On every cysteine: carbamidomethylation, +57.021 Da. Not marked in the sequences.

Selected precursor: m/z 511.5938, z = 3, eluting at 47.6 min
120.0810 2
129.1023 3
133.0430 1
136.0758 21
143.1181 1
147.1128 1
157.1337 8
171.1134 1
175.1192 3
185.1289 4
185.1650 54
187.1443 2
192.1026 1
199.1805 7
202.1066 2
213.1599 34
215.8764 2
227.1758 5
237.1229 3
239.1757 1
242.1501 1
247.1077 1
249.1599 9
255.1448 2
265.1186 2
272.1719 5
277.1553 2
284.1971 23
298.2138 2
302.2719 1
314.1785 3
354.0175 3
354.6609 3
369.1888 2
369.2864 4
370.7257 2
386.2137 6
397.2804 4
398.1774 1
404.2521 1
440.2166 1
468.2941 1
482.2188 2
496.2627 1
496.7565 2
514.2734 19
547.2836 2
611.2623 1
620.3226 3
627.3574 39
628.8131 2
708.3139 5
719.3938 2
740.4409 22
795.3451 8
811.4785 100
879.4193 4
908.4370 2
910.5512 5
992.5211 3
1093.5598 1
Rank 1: YLYTLCVTDKEK 0.90
PTMs: only the fixed ones
Molecular formula: C69H109N15O22S
Calculated monoisotopic mass: 1531.7592 Da
Mass error: +0.2 ppm
Backbone bonds with an ion: 8 of 11
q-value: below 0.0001
Order not fixed by the main ion series: Y1-L2, T8-D9, K10-E11
What each peak is: 136.0758 (imm Y); 249.1599 (a2); 879.4193 (y7); 129.1023 (y1-H2O); 620.3226 (y5); 992.5211 (y8); 496.7565 (y8^2); 277.1553 (b2); 628.8131 (y10^2); 719.3938 (y6); 547.2836 (y9^2); 147.1128 (y1); 440.2166 (b3); 404.2521 (y3); 133.0430 (imm C(cam)); 1093.5598 (y9)
Another precursor seems to contribute: LVAIIQNPR, 2+, precursor 512.32. Ions: 175.1192 (y1); 213.1599 (b2); 272.1719 (y2); 284.1971 (b3); 386.2137 (y3); 397.2804 (b4); 514.2734 (y4); 627.3574 (y5); 740.4409 (y6); 811.4785 (y7); 910.5512 (y8)

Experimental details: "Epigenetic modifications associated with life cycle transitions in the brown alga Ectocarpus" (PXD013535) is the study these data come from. Source species: Ectocarpus siliculosus. Sample details: strain: Ec32; material: histones from isolated nuclei; extract: acid-extracted histones, SDS-PAGE gel band, protease digest. Digest: trypsin. Mass spectrometer Q Exactive HF-X, fragmentation HCD.